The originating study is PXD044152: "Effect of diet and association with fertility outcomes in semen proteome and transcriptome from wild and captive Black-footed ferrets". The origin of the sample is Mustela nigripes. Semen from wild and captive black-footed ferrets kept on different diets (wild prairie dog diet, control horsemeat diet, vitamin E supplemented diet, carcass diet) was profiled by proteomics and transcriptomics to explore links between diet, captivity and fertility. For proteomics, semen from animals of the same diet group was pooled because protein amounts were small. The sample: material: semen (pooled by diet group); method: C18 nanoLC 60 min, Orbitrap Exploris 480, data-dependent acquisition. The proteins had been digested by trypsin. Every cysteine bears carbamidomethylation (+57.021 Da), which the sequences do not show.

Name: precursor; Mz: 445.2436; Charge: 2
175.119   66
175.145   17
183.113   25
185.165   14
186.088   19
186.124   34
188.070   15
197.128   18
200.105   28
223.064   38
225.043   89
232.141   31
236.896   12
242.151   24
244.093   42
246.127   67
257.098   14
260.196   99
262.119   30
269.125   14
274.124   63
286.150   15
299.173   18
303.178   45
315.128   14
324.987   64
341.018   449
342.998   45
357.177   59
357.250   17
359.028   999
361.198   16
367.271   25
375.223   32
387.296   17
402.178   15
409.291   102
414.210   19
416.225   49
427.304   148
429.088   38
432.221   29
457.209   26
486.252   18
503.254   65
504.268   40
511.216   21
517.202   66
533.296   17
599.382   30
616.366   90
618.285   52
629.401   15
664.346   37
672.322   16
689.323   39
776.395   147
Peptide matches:
1. ICLQDIK (probable, 85%)
2. other (unlikely, 15%)
Modified residues: only the fixed ones
Explained intensity: 14%
Cleavages seen: 4 of 6
Measured neutral mass: 888.473 Da
Peak assignments: a(2) (246.13), y(2) (260.20), b(2) (274.12), y(3) (375.22), y(4)-NH3 (486.25), y(5) (616.37), y(6) (776.40)
Further peaks fit a co-eluting peptide: NVQDAIADAEQR [z=3] - y(1) (175.12), y(2) (303.18), y(3) (432.22), y(4) (503.25), y(5) (618.29), y(6) (689.32)